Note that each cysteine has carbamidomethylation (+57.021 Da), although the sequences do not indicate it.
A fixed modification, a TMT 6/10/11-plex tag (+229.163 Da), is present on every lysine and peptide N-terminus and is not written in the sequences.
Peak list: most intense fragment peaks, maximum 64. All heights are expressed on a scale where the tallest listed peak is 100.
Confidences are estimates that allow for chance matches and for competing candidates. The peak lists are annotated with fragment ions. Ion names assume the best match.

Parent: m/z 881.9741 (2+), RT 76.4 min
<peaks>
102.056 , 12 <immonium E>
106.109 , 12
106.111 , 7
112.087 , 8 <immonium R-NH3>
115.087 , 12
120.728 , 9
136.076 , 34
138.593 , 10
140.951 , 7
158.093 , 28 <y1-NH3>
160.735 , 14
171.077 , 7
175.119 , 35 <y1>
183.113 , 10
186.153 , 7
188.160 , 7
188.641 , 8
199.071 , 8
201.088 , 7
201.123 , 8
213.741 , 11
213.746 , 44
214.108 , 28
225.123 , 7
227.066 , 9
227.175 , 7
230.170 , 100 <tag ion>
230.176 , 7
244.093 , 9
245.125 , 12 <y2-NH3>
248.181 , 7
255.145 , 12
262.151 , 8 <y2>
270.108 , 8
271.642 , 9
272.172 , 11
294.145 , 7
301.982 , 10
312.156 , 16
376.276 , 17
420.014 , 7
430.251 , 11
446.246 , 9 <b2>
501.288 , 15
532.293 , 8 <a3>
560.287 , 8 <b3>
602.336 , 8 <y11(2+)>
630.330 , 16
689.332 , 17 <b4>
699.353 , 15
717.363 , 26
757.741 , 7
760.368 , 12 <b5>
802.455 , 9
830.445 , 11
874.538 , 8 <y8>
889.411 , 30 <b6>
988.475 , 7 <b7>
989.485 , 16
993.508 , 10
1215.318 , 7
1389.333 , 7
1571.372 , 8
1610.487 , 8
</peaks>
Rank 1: SENEAEVLLVTSSR (confidence 0.99)
PTMs: only the fixed ones
Calculated mass: 1761.9311 Da
Precursor mass error: +1.4 ppm
Share of listed intensity explained: 36%
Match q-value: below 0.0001
Organism: Drosophila melanogaster
Measured neutral mass: 1761.934 Da
Residues the ladder does not order: S1-E2, L8-S12

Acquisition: Organism: Drosophila melanogaster. EdU pulse (about 10 min) or thymidine chase (30 min), formaldehyde fixation, click biotinylation, streptavidin capture; trypsin digestion, TMT10plex labelling, MudPIT LC-MS/MS on Exploris 480 (embryos) or Q Exactive HF (S2 cells), Proteome Discoverer search results. Experimental condition: material: whole embryos; time: 3-5 h after egg laying (post-MZT); extract: iPOND streptavidin pull-down of EdU-labelled nascent chromatin; multiplexed conditions: EdU pulse and thymidine chase replicates. Digest: trypsin. MS2 fragmentation method: HCD.